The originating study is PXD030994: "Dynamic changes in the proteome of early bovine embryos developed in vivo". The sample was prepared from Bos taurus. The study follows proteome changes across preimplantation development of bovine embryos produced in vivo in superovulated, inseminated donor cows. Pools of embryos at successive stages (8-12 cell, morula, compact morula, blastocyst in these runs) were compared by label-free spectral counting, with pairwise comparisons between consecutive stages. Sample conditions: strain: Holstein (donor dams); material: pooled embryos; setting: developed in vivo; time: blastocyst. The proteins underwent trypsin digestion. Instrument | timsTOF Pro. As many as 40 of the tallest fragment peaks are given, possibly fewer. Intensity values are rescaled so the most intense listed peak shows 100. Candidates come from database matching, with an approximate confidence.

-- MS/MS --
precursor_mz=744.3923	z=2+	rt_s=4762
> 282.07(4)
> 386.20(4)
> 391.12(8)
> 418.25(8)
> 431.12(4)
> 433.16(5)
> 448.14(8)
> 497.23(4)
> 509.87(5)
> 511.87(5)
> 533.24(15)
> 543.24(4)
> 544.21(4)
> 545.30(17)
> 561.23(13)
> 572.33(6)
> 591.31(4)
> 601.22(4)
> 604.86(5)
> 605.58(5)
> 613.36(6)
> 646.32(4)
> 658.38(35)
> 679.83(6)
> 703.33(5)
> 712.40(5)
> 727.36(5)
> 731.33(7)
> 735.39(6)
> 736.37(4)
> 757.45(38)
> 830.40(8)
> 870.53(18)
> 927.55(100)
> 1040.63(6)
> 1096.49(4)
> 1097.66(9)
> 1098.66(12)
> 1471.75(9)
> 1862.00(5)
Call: M(+15.99)DQGIGLVLQELR 99%
Mods: oxidation on M1; Formula: C63H110N18O21S; Theoretical neutral mass: 1486.7814 Da; Explained intensity: 76%; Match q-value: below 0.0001; Source protein: N-sulfoglucosamine sulfohydrolase (SGSH, E1BFX4); Position in protein: 254-266
Ion assignments: 545.30 y(4)+ | 658.38 y(5)+ | 757.45 y(6)+ | 870.53 y(7)+ | 927.55 y(8)+ | 1040.63 y(9)+ | 1097.66 y(10)+ | 613.36 y(11)++ | 391.12 b(3)+ | 448.14 b(4)+ | 561.23 b(5)+ | 731.33 b(7)+ | 830.40 b(8)+ | 431.12 b(4)-NH3+ | 497.23 b(5)-CH4SO+ | 544.21 b(5)-NH3+ | 601.22 b(6)-NH3+ | 533.24 a(5)+ | 703.33 a(7)+ | 712.40 precursor-CH4SO++ | 735.39 precursor-H2O++